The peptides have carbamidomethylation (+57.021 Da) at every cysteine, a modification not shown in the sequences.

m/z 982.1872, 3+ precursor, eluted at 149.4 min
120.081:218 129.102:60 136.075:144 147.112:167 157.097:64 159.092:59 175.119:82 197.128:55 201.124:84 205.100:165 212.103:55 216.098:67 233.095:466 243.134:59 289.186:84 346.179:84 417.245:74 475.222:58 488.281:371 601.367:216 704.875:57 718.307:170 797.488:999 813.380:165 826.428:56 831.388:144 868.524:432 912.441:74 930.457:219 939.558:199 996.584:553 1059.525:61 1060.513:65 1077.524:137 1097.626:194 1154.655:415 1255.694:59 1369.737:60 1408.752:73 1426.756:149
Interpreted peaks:
797.488 → y8
996.584 → y11
233.095 → b2
868.524 → y9
1154.655 → y13
488.281 → y5
930.457 → b9
120.081 → immonium F
601.367 → y6
939.558 → y10
1097.626 → y12
718.307 → b7
147.112 → y1
813.380 → b8-H2O
205.100 → a2
1426.756 → y17
831.388 → b8
1077.524 → b10
201.124 → y2-NH3
289.186 → y3
346.179 → b3
912.441 → b9-H2O
417.245 → y4
1408.752 → y17-H2O
216.098 → internal-SAG
1059.525 → b10-H2O
1369.737 → y16
129.102 → y1-H2O
1255.694 → y14
243.134 → internal-LE
475.222 → b4
704.875 → y17-H2O++
197.128 → internal-PV
Candidate sequences:
1. TMLEGADLVFISAGLGGGTGTGAAPVIAQAAK [99%]
Modified residues: none
Precursor mass error: +0.8 ppm
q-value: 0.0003

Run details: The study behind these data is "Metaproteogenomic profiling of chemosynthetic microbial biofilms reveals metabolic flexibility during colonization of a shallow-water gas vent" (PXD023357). Sample details: organism: microbial mat metagenome (Epsilon- and Gammaproteobacteria); material: filamentous microbial biofilm; setting: shallow-water marine gas vent, about 3 m depth; extract: total protein, Laemmli buffer and urea, in-gel trypsin digest; method: label-free nanoLC-MS/MS, C18, Q Exactive HF, data-dependent acquisition. The sample was digested using trypsin.